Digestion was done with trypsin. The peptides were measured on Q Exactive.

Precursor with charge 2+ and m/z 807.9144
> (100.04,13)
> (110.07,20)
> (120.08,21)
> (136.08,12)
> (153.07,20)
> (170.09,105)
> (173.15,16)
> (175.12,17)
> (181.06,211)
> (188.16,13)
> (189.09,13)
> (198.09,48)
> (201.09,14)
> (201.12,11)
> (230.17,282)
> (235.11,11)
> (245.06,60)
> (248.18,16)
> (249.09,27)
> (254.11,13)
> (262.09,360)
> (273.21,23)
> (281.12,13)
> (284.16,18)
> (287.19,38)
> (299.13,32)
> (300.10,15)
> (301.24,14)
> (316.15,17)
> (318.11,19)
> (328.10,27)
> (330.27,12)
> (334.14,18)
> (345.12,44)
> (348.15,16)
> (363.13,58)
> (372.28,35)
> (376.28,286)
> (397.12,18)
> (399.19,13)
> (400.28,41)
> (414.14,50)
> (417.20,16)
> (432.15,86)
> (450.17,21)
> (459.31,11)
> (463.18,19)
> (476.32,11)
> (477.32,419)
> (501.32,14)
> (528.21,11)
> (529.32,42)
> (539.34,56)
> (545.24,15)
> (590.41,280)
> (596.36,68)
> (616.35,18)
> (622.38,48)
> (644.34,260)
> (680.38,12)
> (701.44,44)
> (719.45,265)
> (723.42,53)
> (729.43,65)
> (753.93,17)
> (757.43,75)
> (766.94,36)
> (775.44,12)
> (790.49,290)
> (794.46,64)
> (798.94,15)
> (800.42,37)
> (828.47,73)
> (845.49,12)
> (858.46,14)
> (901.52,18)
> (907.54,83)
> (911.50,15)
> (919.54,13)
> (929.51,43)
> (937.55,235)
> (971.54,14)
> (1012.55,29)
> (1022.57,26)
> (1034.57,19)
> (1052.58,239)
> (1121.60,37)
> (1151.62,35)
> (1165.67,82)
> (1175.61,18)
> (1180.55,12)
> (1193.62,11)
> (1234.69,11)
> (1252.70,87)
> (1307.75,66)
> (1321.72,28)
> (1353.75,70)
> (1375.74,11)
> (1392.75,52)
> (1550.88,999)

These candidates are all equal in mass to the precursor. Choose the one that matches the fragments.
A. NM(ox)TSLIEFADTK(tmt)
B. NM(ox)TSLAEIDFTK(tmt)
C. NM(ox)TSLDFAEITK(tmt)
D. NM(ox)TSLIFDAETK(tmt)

Answer: C (NM(ox)TSLDFAEITK(tmt)).

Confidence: confident, 99%
Explained peaks:
mz,ion
376.28,y_1
477.32,y_2
590.41,y_3
719.45,y_4
790.49,y_5
937.55,y_6
1052.58,y_7
1165.67,y_8
1252.70,y_9
1353.75,y_10
262.09,b_2
363.13,b_3
450.17,b_4
459.31,y_2-H2O
701.44,y_4-H2O
919.54,y_6-H2O
1034.57,y_7-H2O
1234.69,y_9-H2O
198.09,b_2-CH4SO
245.06,b_2-NH3
299.13,b_3-CH4SO
345.12,b_3-H2O
432.15,b_4-H2O
545.24,b_5-H2O
189.09,int. TS
201.09,int. AE
201.12,int. SL
249.09,int. M(ox)T
316.15,int. SLD
334.14,int. DFA
348.15,int. FAE
417.20,int. TSLD
463.18,int. DFAE
120.08,F immonium
230.17,intact tag